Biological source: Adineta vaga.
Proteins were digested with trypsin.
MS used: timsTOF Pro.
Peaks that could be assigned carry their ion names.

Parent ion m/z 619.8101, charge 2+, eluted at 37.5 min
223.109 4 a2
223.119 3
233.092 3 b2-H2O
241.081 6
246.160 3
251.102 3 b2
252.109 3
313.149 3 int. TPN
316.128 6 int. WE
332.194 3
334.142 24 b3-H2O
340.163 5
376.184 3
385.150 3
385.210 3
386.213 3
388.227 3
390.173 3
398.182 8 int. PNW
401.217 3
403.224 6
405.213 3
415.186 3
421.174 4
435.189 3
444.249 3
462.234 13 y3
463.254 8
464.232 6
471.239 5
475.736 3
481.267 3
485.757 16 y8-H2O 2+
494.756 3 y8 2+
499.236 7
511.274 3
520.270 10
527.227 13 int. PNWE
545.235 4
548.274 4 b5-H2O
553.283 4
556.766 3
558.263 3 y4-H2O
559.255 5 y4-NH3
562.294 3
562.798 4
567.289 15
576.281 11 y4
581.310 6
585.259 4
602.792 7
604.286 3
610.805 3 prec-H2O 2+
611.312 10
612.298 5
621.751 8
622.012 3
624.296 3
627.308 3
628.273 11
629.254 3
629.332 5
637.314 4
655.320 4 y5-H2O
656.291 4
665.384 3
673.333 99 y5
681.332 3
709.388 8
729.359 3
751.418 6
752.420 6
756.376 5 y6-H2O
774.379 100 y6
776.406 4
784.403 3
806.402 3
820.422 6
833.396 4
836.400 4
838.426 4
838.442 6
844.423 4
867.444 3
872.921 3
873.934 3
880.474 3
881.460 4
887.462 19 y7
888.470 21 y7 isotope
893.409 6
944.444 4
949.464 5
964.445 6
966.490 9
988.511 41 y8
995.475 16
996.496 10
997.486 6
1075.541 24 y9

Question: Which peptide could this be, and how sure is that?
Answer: YSTITPNWEK
Confidence: 0.99

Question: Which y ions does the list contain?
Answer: y3, y4, y5, y6, y7, y8 and y9.

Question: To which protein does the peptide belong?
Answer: Beta'-coat protein (B5AH80), residues 856 to 865.

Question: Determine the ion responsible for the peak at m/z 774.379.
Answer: The identity of the m/z 774.379 peak is y6: the last 6 residues (TPNWEK), charge 1+.

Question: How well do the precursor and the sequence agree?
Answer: The calculated m/z equals 619.8062; accordingly, the error equals +6.2 ppm.